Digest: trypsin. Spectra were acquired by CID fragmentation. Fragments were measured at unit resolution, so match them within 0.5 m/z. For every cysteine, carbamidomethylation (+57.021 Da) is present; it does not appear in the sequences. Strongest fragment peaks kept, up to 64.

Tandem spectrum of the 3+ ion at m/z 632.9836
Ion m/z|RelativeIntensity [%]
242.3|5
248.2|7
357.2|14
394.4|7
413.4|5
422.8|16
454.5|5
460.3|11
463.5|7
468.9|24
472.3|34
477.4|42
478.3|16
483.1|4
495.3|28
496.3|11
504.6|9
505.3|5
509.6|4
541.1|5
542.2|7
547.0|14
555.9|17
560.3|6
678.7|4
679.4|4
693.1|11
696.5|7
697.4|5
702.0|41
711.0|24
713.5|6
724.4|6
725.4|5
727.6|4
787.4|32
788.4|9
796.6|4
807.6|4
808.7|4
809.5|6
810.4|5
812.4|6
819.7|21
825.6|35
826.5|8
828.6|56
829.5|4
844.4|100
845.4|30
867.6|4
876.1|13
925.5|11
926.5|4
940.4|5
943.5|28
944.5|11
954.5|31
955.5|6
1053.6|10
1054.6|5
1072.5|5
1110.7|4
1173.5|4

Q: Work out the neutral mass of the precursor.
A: From (m/z − 1.00728) × 3 we get 1895.929 Da.

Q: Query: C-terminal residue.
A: K = lysine.

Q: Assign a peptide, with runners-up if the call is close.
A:
- KLPGVTQTEVGYM[Oxidation]GGDTK (0.99)

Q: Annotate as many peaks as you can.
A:
- b2, 242.3
- y2, 248.2
- y7²⁺, 394.4
- b8²⁺, 413.4
- y8²⁺, 422.8
- b9-H2O²⁺, 468.9
- y9²⁺, 472.3
- y5 or b5-H2O, 477.4
- b5, 495.3
- b5+i, 496.3
- b11-H2O²⁺, 547.0
- b11²⁺, 555.9
- a7, 696.5
- y13²⁺, 702.0
- b13²⁺, 711.0
- b7, 724.4
- y7, 787.4
- y7+i, 788.4
- b8-H2O, 807.6
- b16²⁺ or b8, 825.6
- y16²⁺, 828.6
- y8, 844.4
- y8+i, 845.4
- b17²⁺ or y17-H2O²⁺, 876.1
- y9, 943.5
- y9+i, 944.5
- b9, 954.5
- b9+i, 955.5
- b10, 1053.6
- b10+i, 1054.6
- y10, 1072.5
- b11, 1110.7
- y11, 1173.5

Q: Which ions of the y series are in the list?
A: y2, y7, y8, y9, y10, y11, y13 and y16.

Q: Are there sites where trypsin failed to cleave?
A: 1 (after K1).

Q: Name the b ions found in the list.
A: b2, b5, b7, b8, b9, b10, b11 and b13.